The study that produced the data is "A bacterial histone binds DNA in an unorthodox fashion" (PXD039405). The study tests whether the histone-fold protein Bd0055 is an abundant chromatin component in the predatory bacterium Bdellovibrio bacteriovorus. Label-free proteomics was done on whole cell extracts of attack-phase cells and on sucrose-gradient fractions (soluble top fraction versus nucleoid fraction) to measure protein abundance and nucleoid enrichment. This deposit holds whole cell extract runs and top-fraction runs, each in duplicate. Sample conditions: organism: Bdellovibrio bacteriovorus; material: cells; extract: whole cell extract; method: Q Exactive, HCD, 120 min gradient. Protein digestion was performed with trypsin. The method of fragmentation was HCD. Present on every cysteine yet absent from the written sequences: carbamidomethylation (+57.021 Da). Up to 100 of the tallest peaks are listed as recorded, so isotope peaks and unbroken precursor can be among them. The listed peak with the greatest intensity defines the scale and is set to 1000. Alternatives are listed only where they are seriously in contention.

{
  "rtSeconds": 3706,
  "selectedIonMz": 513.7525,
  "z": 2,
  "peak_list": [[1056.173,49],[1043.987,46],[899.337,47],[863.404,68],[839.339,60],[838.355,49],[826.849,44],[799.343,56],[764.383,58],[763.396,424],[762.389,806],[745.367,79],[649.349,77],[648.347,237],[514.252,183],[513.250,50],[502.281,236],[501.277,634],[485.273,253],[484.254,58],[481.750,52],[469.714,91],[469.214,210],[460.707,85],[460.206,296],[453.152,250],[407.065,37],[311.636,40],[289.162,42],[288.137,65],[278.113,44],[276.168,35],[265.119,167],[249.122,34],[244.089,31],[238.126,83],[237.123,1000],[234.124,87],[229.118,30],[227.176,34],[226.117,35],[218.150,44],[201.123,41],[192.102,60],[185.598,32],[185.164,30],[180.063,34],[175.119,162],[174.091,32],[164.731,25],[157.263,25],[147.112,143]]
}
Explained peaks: {"175.119": "y1", "226.117": "int. PQ", "237.123": "a2", "238.126": "a2 iso1", "265.119": "b2", "276.168": "y2", "278.113": "int. YN", "484.254": "y4-17", "501.277": "y4", "502.281": "y4 iso1", "648.347": "y5", "649.349": "y5 iso1", "745.367": "y6-17", "762.389": "y6", "763.396": "y6 iso1"}
Candidates, best first:
  TYNFPQTR (confidence 99%)
Formula: C46H67N13O14
Intensity explained: 59%
Backbone bonds with an ion: 5 of 7
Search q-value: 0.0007
Protein's organism: Bdellovibrio bacteriovorus
Neutral mass: 1025.490 Da